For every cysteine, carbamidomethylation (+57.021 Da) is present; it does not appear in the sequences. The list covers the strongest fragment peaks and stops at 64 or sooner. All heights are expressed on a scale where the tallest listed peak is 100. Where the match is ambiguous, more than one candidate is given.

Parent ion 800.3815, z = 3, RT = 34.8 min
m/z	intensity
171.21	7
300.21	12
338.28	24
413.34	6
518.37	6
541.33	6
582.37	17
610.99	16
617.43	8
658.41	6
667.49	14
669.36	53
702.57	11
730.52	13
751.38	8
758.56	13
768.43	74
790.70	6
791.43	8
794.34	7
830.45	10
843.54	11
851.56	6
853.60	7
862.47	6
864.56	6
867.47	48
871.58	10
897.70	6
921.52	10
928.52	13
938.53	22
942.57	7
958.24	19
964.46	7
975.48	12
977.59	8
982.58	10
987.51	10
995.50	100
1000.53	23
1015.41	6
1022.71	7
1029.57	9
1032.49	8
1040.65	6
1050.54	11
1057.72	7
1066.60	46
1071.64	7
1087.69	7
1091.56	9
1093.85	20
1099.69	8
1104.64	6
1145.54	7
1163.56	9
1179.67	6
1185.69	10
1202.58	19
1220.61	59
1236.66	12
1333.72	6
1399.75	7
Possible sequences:
* AVEIQNDTEYGLAGAVVSEDYR (0.99)
Mods: none
Calculated monoisotopic mass: 2398.1288 Da
Explained intensity: 70%
Bonds covered: 16 of 21
Observed mass: 2398.123 Da
Order taken from the database: A1-V2, N6-T8, E19-D20, Y21-R22
Assigned peaks: 338.28 [y2], 582.37 [y4], 669.36 [y5], 768.43 [y6], 867.47 [y7], 938.53 [y8], 995.50 [y9], 1066.60 [y10], 1179.67 [y11], 1236.66 [y12], 1399.75 [y13], 1050.54 [y19 2+], 171.21 [b2], 300.21 [b3], 413.34 [b4], 541.33 [b5], 871.58 [b8], 1000.53 [b9], 1163.56 [b10], 1220.61 [b11], 610.99 [b11 2+], 1333.72 [b12], 667.49 [b12 2+], 751.38 [y6-NH3], 977.59 [y9-H2O], 853.60 [b8-H2O], 982.58 [b9-H2O], 1145.54 [b10-H2O], 1202.58 [b11-H2O], 658.41 [b12-H2O 2+], 1022.71 [b20-H2O 2+], 843.54 [a8]

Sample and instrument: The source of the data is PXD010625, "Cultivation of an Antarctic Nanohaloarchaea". Sample details: run type: fraction series; organism: Candidatus Nanohaloarchaeum antarcticus with Halorubrum lacusprofundi (enrichment co-culture); material: cells (whole cell protein extract); extract: SDS-PAGE gel slice, in-gel trypsin digest; fraction: gel slice 52-95 kDa. The sample was digested using trypsin. Spectrometer: Orbitrap Fusion Lumos. The fragment scans are low resolution (about ±0.5 m/z).